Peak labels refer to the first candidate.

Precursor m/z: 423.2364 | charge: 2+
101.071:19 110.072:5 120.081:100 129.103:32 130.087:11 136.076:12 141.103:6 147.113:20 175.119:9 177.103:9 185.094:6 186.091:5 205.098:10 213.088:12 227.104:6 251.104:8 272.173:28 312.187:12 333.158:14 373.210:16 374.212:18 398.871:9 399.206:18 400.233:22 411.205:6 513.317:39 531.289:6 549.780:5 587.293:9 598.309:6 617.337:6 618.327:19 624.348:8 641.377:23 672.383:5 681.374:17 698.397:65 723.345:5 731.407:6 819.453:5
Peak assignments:
imm Q: 101.07
imm F: 120.08
y1: 175.12
a2: 177.10
b2: 205.10
y2: 272.17
b3: 333.16
y3: 400.23
y4: 513.32
y5-NH3: 624.35
y5: 641.38
y6-NH3: 681.37
y6: 698.40
Sequences that fit:
1. FGQIQPR [almost certain, 99%]
PTMs: none | Molecular formula: C38H60N12O10 | Calculated monoisotopic mass: 844.4555 Da | Error: +3.2 ppm | Intensity explained: 57% | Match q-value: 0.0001 | Protein match: Acetoacetyl-CoA synthetase (SAMN02745219_00774, A0A1M6CVI3) | Protein positions: 183-189

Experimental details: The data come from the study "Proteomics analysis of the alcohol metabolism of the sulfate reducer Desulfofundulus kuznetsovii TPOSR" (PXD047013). organism=Desulfofundulus sp. TPOSR. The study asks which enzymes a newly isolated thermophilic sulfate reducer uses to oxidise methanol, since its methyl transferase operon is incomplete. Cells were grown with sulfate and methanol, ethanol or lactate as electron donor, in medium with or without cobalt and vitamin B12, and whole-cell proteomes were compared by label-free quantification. Sample conditions: strain: TPOSR (DSM 110707); genome: GCF_011393055.1; material: cells; treatment: lactate (20 mM) as electron donor; time: mid-exponential phase. The enzyme used for digestion was trypsin. Setup: Orbitrap Exploris 480, HCD.